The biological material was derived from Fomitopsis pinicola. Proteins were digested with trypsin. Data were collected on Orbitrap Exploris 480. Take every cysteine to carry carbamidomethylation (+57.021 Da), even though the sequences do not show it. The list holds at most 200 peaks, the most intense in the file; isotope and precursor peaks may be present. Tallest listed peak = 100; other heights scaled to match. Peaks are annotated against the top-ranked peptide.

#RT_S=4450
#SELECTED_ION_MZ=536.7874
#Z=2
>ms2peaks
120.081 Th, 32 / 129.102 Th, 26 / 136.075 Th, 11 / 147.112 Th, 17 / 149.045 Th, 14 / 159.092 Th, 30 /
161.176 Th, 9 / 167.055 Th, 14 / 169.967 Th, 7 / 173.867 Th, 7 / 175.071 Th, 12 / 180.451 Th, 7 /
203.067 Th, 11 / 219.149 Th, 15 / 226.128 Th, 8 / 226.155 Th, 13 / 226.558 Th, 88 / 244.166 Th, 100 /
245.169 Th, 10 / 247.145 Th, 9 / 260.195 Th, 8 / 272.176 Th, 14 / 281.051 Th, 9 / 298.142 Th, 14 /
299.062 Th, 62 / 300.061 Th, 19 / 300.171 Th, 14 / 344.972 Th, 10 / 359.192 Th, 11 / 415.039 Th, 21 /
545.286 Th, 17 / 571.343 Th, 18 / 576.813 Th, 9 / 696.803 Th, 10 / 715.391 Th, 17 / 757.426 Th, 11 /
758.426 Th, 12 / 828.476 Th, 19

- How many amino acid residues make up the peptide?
  It contains 9 residues.

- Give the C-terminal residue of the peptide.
  It is lysine (K).

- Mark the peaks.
  147.112 -> y1+ +K | 244.166 -> y2+ +P | 359.192 -> y3+ +D | 571.343 -> y5+ +LV | 757.426 -> y6+ +W | 203.067 -> b2+ +DS | 129.102 -> y1-H2O+ | 226.155 -> y2-H2O+ | 298.142 -> b3-H2O+ | 175.071 -> a2+ | 159.092 -> Imm-W | 245.169 -> y2+ M+1

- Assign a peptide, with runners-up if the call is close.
  1. DSLWLVDPK (high)
2. DSLWIVDPK (very low)
The I/L forms fit the peaks equally well.

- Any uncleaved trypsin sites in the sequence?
  The peptide contains none.

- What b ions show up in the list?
  b2.